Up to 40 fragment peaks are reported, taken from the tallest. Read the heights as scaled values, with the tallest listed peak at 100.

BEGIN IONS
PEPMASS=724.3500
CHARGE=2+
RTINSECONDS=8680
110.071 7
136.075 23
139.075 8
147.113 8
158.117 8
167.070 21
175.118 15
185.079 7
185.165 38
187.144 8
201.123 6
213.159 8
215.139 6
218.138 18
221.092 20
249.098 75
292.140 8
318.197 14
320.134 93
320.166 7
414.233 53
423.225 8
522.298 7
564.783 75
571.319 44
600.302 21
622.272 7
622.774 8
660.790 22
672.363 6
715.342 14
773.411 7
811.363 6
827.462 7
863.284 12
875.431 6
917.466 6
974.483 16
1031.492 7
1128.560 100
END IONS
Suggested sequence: (-17.03)-QHAPGGGSTTPGLER 0.99
Mods: cyclisation to pyroglutamate on the N-terminus | Molecular formula: C60H94N20O22 | Monoisotopic mass: 1446.6852 Da | Intensity explained: 59% | Bond coverage: 8 of 14 | From protein: NUAK family SNF1-like kinase 2 (NUAK2, Q9H093) | Protein positions: 356-370 | Taxon: Homo sapiens
Explained peaks:
  1128.560 y12+
  320.134 b3+
  564.783 y12++
  249.098 b2+
  571.319 y5+
  600.302 y13++
  974.483 y10+
  175.118 y1+
  715.342 p-H2O++
  292.140 a3+
  110.071 H immonium
  773.411 y7+
  917.466 y9+
  672.363 y6+

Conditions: The sample derives from Homo sapiens. Experimental condition: extract: multidrug inhibitor bead kinase enrichment; method: 2 m monolithic silica-C18 column, Q Exactive. Protease used: trypsin. Note that fragmentation was by HCD.